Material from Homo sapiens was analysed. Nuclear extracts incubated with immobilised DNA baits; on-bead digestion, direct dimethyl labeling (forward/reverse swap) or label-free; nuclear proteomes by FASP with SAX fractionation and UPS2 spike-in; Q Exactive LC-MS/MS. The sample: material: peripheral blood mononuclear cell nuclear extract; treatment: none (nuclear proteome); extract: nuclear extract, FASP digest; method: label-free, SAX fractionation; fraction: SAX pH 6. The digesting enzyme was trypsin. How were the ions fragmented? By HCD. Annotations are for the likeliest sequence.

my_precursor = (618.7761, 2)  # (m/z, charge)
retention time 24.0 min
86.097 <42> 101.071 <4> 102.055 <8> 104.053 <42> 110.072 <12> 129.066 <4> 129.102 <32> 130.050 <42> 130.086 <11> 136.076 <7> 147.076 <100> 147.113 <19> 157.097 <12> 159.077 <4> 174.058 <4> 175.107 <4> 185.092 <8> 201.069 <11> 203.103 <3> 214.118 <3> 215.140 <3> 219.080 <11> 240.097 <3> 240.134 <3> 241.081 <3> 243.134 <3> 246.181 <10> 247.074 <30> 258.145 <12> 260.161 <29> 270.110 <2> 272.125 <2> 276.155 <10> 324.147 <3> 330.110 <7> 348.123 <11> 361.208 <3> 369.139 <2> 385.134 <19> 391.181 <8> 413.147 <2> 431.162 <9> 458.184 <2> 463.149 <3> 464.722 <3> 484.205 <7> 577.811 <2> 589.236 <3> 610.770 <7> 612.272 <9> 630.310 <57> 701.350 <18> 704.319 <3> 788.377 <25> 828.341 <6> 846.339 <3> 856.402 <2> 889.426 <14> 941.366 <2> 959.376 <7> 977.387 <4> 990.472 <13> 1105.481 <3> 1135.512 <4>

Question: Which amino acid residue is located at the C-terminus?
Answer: Residue: lysine (K).

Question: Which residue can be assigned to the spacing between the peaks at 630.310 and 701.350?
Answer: For a gap of 71.040, the match is alanine (A), with residue mass 71.037.

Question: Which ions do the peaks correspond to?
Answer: y1 (147.113), y2 (246.181), y3 (361.208), y6 (630.310), y7 (701.350), y8 (788.377), y9 (889.426), y10 (990.472), b2 (247.074), b3 (348.123), y1-18 (129.102), y1-17 (130.086), b3-18 (330.110), b4-18 (431.162), a2 (219.080), internal PGD (270.110), internal PGDD (385.134), internal PGDDV (484.205), imm M (104.053)

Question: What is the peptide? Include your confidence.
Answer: MN[Deamidated]TTSAPGDDVK
ID confidence: 99%

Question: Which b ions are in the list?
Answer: b2 and b3.